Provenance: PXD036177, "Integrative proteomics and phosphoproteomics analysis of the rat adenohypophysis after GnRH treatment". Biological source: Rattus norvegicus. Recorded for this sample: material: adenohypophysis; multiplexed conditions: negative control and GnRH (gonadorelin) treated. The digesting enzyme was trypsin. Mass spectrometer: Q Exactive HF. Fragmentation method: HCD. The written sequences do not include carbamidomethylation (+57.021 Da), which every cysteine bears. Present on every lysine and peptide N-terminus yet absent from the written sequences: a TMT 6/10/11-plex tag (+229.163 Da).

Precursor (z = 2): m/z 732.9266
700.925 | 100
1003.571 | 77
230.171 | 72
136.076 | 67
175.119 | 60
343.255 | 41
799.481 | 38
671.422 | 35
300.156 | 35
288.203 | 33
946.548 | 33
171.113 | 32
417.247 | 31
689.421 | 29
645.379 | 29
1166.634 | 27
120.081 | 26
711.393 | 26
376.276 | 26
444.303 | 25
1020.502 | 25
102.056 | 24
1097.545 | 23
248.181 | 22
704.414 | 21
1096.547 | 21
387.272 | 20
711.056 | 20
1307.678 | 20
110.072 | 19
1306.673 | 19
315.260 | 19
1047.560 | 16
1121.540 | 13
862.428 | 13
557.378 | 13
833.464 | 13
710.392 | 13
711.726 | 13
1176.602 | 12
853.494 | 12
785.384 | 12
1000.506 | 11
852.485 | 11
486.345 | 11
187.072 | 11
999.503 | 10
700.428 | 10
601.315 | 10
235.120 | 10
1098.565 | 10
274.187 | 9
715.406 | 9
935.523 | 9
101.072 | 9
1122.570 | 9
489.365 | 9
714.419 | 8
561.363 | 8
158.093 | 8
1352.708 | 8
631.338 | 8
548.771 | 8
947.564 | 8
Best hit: ILEEVM[Oxidation]EK (0.45) / LPYQAEFLVR (0.10)
Different peptides fit this precursor.
Neutral mass: 1463.839 Da
Ion assignments, taking the likeliest candidate: imm E 102.06; cleaved tag 230.17; a1 315.26; b1 343.26; y1 376.28; a3 557.38; parent-CH4SO++ 700.93; b4 714.42; y7 1122.57
Another precursor seems to contribute: LTPYEVDELR, charge 2, m/z 732.40; its peaks: y1 175.12; y2 288.20; y3 417.25; b2 444.30; y5 631.34; b4 704.41; b5 833.46; y8 1020.50; b7 1047.56; y9 1121.54; b8 1176.60